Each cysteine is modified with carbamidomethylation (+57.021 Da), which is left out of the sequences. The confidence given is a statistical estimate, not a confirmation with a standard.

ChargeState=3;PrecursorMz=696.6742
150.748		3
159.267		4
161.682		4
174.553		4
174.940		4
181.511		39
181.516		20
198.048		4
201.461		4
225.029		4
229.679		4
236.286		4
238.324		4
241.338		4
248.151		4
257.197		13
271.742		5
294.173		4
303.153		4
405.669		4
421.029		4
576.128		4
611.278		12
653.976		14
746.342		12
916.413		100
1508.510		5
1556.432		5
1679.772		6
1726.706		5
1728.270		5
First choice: KKPGADGRGDAFCYFVGSR
How sure: 0.60
Not ruled out: none close
Fragment annotation:
611.278 y10++
746.342 y13++
916.413 y17++
653.976 y18+++
257.197 b2+

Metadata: Organism(s): Chlamydomonas reinhardtii. The enzyme used for digestion was trypsin. Spectrometer: Orbitrap Eclipse.